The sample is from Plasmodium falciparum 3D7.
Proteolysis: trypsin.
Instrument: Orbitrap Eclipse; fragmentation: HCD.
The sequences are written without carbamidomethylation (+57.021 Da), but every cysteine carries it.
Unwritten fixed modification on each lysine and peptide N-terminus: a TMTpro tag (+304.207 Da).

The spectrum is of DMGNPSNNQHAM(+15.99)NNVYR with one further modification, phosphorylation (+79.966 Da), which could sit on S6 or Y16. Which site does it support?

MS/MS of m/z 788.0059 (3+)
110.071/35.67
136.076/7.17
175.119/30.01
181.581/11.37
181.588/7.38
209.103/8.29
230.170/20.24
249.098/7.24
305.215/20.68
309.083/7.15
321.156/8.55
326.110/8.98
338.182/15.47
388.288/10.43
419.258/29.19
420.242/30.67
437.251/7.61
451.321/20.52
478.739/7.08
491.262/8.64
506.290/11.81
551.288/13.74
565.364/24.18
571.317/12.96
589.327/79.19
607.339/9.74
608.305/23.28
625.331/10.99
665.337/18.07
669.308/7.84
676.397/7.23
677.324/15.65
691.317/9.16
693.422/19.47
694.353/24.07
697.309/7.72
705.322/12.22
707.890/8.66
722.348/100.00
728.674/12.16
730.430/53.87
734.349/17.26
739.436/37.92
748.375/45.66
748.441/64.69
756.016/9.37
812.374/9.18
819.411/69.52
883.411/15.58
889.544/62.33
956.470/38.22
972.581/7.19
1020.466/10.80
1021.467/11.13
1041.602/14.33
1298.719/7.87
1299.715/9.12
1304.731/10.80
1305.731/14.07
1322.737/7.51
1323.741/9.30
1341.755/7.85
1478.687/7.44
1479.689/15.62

S6 fits y2 at 338.182, y5 at 665.337 and y7 at 883.411; the alternative, Y16, fails to. Assigned site S6: DMGNPS(+79.97)NNQHAM(+15.99)NNVYR.

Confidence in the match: 0.99
Assignments: 110.071 [imm. H]; 136.076 [imm. Y]; 175.119 [y1]; 305.215 [intact tag]; 321.156 [y2-17]; 338.182 [y2]; 420.242 [b1]; 437.251 [y3]; 551.288 [b2]; 608.305 [b3]; 665.337 [y5]; 691.317 [b10-98^2]; 694.353 [a4]; 705.322 [b4-17]; 722.348 [b4]; 748.375 [y6-64]; 812.374 [y6]; 819.411 [y7-64]; 883.411 [y7]; 956.470 [y8-64]; 1020.466 [y8]; 1021.467 [y8 M+1]